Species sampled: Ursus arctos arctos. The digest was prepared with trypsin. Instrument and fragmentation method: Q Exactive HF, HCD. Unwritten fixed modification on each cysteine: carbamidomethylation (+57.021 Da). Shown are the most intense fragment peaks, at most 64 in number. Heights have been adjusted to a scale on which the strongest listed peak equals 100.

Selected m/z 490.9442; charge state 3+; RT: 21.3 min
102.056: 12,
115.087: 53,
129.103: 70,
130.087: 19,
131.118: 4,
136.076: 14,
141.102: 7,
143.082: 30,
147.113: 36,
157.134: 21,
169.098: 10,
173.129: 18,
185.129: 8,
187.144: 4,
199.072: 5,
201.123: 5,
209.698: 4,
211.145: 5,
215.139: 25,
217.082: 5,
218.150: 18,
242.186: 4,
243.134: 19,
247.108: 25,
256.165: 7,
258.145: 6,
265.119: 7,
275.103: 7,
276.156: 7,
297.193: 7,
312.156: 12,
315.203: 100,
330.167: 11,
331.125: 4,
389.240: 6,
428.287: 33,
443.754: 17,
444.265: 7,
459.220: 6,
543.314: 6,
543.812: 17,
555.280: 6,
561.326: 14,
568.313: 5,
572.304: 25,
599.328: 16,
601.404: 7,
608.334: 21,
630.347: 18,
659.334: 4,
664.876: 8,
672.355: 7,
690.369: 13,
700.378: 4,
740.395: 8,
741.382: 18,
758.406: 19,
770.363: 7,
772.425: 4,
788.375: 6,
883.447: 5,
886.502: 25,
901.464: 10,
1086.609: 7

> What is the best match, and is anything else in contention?
AAIESIKQSDIPAK (0.99)

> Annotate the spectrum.
  102.056 immonium E
  115.087 a2+
  129.103 y1-H2O+
  130.087 y1-NH3+
  141.102 int. PA-CO
  143.082 b2+
  147.113 y1+
  157.134 int. AI-CO
  169.098 int. PA
  185.129 int. AI
  199.072 int. ES-H2O
  201.123 y2-NH3+
  211.145 int. IP
  215.139 int. IE-CO
  217.082 int. ES
  218.150 y2+
  242.186 int. IK
  243.134 int. IE
  256.165 b3+
  297.193 y3-H2O+
  312.156 int. IES-H2O
  315.203 y3+
  330.167 int. IES
  331.125 int. QSD
  428.287 y4+
  443.754 y8++
  459.220 int. KQSD
  543.314 y5+
  543.812 y10++
  599.328 y11-H2O++
  608.334 y11++
  630.347 y6+
  664.876 y12++
  740.395 y7-H2O+
  741.382 y7-NH3+
  758.406 y7+
  886.502 y8+
  1086.609 y10+

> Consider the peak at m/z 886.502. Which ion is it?
mz=886.502; ion=y8+; description=the last 8 residues (KQSDIPAK), charge 1+